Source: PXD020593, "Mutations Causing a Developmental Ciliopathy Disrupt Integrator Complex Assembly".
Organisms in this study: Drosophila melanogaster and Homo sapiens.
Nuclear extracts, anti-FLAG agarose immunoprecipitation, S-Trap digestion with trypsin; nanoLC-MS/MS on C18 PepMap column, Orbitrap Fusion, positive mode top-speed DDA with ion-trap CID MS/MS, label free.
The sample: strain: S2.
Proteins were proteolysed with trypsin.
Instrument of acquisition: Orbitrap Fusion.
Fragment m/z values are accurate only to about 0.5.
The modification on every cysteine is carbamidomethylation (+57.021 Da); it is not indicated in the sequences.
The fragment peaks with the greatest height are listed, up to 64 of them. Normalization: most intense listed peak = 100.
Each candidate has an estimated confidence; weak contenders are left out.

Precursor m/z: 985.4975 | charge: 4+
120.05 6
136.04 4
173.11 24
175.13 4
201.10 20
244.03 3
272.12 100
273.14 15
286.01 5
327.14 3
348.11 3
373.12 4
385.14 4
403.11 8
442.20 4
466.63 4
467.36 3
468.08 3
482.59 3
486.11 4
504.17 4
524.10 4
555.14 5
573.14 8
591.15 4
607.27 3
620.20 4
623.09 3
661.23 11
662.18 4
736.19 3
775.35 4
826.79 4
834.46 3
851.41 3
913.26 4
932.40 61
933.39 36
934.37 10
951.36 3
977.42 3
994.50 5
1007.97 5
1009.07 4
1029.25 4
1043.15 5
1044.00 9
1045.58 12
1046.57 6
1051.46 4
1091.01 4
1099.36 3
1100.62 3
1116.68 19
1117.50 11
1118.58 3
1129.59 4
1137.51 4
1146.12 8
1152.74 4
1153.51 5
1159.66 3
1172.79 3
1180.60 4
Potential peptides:
* TVAMTSPDSSTESQSLHILPDYMLAFAIPVLVHDPR (90%)
Molecular formula: C175H276N44O55S2
Calculated monoisotopic mass: 3937.9594 Da
Precursor mass error: +0.4 ppm
Bond coverage: 9 of 35
Organism: Drosophila melanogaster
Observed mass: 3937.961 Da
Order not fixed by the main ion series: T1-V2, A3-M4, P7-S10, T11-F26, P29-P35
Assigned peaks: 120.05 Imm-F, 136.04 Imm-Y, 173.11 a2, 175.13 y1, 201.10 b2, 244.03 a3, 272.12 y2 or b3, 385.14 b4-H2O, 403.11 b4, 504.17 b5, 591.15 b6, 775.35 a8, 932.40 y8, 933.39 y8 iso1, 977.42 b10, 1045.58 y9, 1046.57 y9 iso1, 1116.68 y10, 1117.50 y10 iso1